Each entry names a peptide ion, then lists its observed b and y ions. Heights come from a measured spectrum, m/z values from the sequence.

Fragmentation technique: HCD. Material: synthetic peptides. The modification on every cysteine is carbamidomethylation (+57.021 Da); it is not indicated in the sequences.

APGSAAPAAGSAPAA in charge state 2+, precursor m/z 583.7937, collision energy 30
258.145	9999 y3
909.442	3776 b12
169.097	3078 b2
455.225	1788 b6
384.188	1280 b5
838.405	920 b11
552.278	818 b7
161.092	603 y2
694.352	596 b9
623.315	592 b8
329.182	583 y4
313.151	507 b4
751.373	466 b10
712.362	351 y9

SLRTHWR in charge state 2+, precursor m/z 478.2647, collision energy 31
175.119	9999 y1
595.331	4714 b5
599.305	4316 y4
781.410	4082 b6
361.198	2932 y2
201.123	2040 b2
498.257	1957 y3
357.224	1231 b3
391.209	900 b6++
434.749	582 y6++

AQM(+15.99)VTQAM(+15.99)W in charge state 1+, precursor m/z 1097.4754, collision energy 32
347.138	9999 b3
200.103	5190 b2
352.133	3601 y2
547.254	3010 b5
446.207	2597 b4
423.170	1767 y3
746.350	1608 b7
675.313	867 b6
652.276	795 y5
551.228	416 y4
205.097	277 y1
893.386	213 b8

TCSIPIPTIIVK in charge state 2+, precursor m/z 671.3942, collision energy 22
880.587	9999 y8
462.202	2568 b4
262.086	2507 b2
349.118	1885 b3
1080.703	1632 y10
670.450	729 y6
993.671	384 y9
440.797	253 y8++
672.339	202 b6
620.870	131 y11++
359.265	110 y3
783.534	102 y7
147.113	98 y1
246.181	94 y2
559.254	48 b5
497.339	37 y9++
983.523	34 b9
1096.607	31 b10
1195.676	31 b11
769.391	29 b7
472.349	23 y4
870.439	10 b8
573.397	10 y5